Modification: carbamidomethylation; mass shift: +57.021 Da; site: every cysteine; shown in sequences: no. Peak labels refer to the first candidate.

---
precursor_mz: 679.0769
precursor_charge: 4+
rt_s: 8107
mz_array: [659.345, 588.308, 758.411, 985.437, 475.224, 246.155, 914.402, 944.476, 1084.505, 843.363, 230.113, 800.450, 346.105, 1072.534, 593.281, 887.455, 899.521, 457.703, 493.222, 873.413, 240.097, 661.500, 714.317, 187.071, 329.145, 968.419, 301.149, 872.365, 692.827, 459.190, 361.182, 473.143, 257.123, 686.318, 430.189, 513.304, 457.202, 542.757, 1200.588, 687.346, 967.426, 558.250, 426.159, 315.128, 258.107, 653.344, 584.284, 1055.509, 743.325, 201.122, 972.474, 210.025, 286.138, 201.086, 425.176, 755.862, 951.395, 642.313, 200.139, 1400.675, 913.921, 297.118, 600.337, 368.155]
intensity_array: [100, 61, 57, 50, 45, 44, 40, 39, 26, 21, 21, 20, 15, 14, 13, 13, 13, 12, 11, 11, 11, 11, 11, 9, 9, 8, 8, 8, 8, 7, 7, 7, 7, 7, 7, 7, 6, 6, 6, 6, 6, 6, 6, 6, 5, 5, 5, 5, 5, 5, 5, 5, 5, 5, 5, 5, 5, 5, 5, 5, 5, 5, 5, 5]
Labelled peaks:
246.16: y2 +AR
361.18: y3 +D
475.22: y4 +N
588.31: y5 +L
659.35: y6 +A
758.41: y7 +V
887.46: y8 +E
944.48: y9 +G
1072.53: y10 +Q
1200.59: y11 +Q
1400.68: y13 +AE
473.14: b4
714.32: b6 +KL
843.36: b7 +E
914.40: b8 +A
457.70: b8(2+)
985.44: b9 +A
493.22: b9(2+)
1084.51: b10 +V
542.76: b10(2+)
593.28: b11(2+) +T
692.83: b13(2+) +QA
913.92: b17(2+)
642.31: y6-17
1055.51: y10-17
755.86: y14-18(2+)
967.43: b9-18
968.42: b9-17
187.07: internal GE
201.09: internal EA
201.12: internal VT
230.11: internal TQ
240.10: internal EQ-18
257.12: internal QQ
258.11: internal EQ
286.14: internal GEV
297.12: internal QGE-18
301.15: internal TQA
315.13: internal QGE
329.15: internal QAE
430.19: internal TQAE
457.20: internal QAEQ
Rank 1: CQN[Ammonia-loss]SKLEAAVTQAEQQGEVALNDAR
Confidence: possible, 55%
Other contenders: CQ[Ammonia-loss]NSKLEAAVTQAEQQGEVALNDAR - unlikely, 20%; something unlisted - unlikely, 25%

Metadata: Organisms in this study: Homo sapiens and Mus musculus. Digestion enzyme: trypsin. The measurements were made on Q Exactive.